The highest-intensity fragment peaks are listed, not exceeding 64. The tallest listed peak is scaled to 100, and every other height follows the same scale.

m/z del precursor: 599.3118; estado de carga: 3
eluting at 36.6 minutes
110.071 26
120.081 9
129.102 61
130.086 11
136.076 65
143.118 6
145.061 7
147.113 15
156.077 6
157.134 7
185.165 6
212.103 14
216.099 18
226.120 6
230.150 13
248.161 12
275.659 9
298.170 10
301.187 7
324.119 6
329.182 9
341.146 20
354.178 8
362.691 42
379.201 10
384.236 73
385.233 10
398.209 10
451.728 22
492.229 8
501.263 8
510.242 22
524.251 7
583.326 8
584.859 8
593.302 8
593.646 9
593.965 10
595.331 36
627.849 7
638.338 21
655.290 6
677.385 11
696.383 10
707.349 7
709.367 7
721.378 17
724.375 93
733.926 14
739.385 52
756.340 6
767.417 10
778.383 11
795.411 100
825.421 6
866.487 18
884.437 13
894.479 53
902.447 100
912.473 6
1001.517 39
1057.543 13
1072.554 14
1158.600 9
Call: RVQPNEAVYTKMMTK
P(correct): 99%
Chemical formula: C77H130N22O23S2
Theoretical neutral mass: 1794.9121 Da
Backbone bonds with an ion: 11 of 14
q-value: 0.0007
Source protein: Glucose-6-phosphate 1-dehydrogenase (G6PD, P11413)
Protein positions: 393-407
Species: Homo sapiens
Residues whose order the peaks leave open: R1-Q3, P4-N5
Peak annotations: b2-NH3²⁺ = 120.08; y1-H2O = 129.10; y1-NH3 = 130.09; imm(Y) = 136.08; y1 = 147.11; internal-PN = 212.10; internal-QP = 226.12; y2-H2O = 230.15; y2 = 248.16; b5²⁺ = 298.17; internal-PNE = 341.15; b6-NH3²⁺ = 354.18; b6²⁺ = 362.69; y3 = 379.20; b3 = 384.24; b7²⁺ = 398.21; y7²⁺ = 451.73; y4-H2O = 492.23; y8²⁺ = 501.26; y4 = 510.24; internal-YTKM = 524.25; b5 = 595.33; y5 = 638.34; a6 = 696.38; b6-NH3 = 707.35; b12²⁺ = 709.37; y6-H2O = 721.38; b6 = 724.38; y6 = 739.39; a7 = 767.42; b7-NH3 = 778.38; b7 = 795.41; a8 = 866.49; y7-H2O = 884.44; b8 = 894.48; y7 = 902.45; y8 = 1001.52; b9 = 1057.54; y9 = 1072.55; b10 = 1158.60

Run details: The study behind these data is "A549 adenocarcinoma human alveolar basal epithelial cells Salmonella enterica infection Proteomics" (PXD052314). The study's record names Escherichia coli and Homo sapiens. Conditions of this sample: strain: A549; material: cells. Undigested sample; no protease applied. Setup: Orbitrap Exploris 480, HCD.